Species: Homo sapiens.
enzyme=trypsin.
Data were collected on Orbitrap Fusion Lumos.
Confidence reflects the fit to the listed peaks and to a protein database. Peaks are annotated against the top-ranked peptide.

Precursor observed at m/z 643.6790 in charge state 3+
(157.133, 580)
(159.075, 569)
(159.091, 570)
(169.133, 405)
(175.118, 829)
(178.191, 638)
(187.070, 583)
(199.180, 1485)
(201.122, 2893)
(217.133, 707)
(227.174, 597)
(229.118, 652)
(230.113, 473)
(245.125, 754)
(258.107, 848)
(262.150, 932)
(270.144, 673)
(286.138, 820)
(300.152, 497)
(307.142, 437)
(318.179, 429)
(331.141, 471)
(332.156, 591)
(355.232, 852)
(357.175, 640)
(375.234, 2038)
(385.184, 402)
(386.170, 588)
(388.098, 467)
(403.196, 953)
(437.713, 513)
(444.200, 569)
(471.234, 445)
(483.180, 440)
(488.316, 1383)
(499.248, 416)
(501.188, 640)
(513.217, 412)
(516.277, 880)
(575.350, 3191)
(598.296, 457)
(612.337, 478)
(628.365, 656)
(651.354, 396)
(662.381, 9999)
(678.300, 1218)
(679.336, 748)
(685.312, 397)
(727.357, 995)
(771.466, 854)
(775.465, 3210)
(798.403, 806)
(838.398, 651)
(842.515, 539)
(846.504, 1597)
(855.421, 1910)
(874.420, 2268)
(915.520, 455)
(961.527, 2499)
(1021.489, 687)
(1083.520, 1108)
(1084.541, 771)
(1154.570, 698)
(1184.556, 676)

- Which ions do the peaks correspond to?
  [(159.075, "internal DA-CO"), (175.118, "y_1"), (187.070, "internal DA"), (199.180, "a_2"), (201.122, "internal LS"), (227.174, "b_2"), (230.113, "internal QE-CO"), (245.125, "y_2-NH3"), (258.107, "internal QE"), (262.150, "y_2"), (286.138, "internal GLD"), (300.152, "internal LDA"), (355.232, "b_3"), (357.175, "internal DAGL"), (375.234, "y_3"), (488.316, "y_4"), (499.248, "internal IQEQ"), (575.350, "y_5"), (612.337, "b_5"), (662.381, "y_6"), (727.357, "b_6"), (775.465, "y_7"), (798.403, "b_7"), (838.398, "b_8-NH3"), (846.504, "y_8"), (855.421, "b_8"), (961.527, "y_9"), (1083.520, "b_10"), (1154.570, "b_11")]

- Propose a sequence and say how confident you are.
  {"IIQEQDAGLDALSSIISR": "99%"}
Likely co-fragmented peptide: DIPFSAIYFPVYAHC[Carbamidomethyl]K (3+, m/z 643.32): b_2 229.118, y_2 307.142, y_3 444.200, y_5 678.300, y_7 874.420, y_8 1021.489, y_9 1184.556